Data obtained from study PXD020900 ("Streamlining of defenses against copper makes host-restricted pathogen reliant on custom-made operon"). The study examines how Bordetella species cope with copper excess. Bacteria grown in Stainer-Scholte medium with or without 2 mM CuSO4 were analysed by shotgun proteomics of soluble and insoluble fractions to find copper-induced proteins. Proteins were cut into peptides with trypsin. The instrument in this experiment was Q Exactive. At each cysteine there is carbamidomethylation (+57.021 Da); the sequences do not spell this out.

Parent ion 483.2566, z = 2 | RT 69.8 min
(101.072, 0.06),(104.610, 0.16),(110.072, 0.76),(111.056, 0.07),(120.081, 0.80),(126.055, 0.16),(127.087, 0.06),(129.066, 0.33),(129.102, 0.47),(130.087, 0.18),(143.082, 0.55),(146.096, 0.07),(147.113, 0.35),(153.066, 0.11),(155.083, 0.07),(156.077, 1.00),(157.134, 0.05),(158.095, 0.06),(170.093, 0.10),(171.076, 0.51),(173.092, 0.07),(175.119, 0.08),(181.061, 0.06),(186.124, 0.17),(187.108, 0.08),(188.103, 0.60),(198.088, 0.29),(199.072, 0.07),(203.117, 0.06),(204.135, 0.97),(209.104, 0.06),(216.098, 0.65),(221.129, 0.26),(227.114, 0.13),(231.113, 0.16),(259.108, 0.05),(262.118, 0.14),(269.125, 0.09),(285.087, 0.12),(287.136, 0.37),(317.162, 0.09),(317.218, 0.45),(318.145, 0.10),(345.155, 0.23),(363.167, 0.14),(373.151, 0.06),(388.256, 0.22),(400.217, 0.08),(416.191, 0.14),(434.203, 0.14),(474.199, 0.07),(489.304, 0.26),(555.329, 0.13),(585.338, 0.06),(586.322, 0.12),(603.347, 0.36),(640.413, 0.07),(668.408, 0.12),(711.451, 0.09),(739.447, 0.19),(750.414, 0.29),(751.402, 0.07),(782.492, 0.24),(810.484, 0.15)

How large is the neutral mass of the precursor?
It comes to 964.499 Da, via (m/z − 1.00728) × 2.

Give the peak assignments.
y1 (147.113), y2 (204.135), y3 (317.218), y4 (388.256), y5 (489.304), y6 (603.347), y7 (750.414), b2 (216.098), b3 (363.167), y1-H2O (129.102), y1-NH3 (130.087), y2-H2O (186.124), y2-NH3 (187.108), y6-H2O (585.338), y6-NH3 (586.322), b2-H2O (198.088), b2-NH3 (199.072), b3-H2O (345.155), a2 (188.103), int TA-H2O (155.083), int TA (173.092), int FN (262.118), int NTA-H2O (269.125), int NTA (287.136), int NTAI (400.217), int FNTA (434.203), F immonium (120.081)

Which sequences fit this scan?
- NTFNTAIGK, very strong

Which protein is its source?
Leucine-specific-binding protein LivK (L490_2724, A0ABR4RJF3), residues 335 to 343.

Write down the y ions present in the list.
y1, y2, y3, y4, y5, y6 and y7.

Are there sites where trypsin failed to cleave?
None present.

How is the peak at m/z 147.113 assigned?
That peak, m/z 147.113, is y1: the last residue (K), charge 1+.